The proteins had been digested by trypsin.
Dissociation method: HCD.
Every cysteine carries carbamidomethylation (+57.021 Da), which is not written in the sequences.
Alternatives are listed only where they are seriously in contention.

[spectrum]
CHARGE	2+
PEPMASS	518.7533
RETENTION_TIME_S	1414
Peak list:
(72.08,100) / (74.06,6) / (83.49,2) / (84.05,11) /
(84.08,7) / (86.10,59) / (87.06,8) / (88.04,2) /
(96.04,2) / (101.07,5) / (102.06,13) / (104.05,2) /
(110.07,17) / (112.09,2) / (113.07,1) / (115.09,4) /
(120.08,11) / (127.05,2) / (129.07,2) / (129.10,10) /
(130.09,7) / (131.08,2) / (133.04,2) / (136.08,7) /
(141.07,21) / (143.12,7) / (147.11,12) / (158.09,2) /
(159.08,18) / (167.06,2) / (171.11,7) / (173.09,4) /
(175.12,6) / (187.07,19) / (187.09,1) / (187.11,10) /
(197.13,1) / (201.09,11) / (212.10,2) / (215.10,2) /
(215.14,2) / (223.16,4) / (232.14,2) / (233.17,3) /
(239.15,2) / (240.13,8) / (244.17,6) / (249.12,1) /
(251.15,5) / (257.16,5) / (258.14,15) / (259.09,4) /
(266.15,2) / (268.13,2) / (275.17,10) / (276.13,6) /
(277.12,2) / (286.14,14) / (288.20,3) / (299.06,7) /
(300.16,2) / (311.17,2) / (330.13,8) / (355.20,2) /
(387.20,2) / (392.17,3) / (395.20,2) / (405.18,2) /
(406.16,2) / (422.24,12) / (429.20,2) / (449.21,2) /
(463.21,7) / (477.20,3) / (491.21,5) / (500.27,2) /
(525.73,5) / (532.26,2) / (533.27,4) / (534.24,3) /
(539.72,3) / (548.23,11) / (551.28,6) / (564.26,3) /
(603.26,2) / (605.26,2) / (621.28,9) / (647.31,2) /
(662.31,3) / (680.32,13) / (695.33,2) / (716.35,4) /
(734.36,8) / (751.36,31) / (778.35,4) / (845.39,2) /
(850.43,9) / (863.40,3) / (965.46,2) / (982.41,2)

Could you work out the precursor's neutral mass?
1035.492 Da [(m/z − 1.00728) × 2].

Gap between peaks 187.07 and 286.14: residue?
A difference of 99.07 is observed; it matches valine (V), residue mass 99.07.

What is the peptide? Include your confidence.
  ADVAEEFQK - confident, 99%

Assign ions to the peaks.
imm(V) 72.08, y6 751.36, b2 187.07, a2 159.08, a3 258.14, b3 286.14, imm(E) 102.06, y5 680.32, y1 147.11, y3 422.24, internal AE 201.09, imm(F) 120.08, imm(E-H2O) 84.05, internal DV-CO 187.11, y1-H2O 129.10, y2 275.17, y7 850.43, internal AEE 330.13, y1-NH3 130.09, imm(K-NH3) 84.08, internal VA 171.11, internal VA-CO 143.12, internal FQ 276.13, y4 551.28, imm(Q) 101.07, y2-H2O 257.16, internal AE-CO 173.09, y4-H2O 533.27, internal EE 259.09, y5-H2O 662.31, internal AEEF 477.20, imm(D) 88.04, b3-H2O 268.13, y8 965.46, internal DV 215.10, internal EF 277.12, internal VAEE 429.20, internal EEF 406.16, internal VAE 300.16, internal EFQ 405.18, internal EF-CO 249.12

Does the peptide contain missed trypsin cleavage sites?
No, none.

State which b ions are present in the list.
b2 and b3.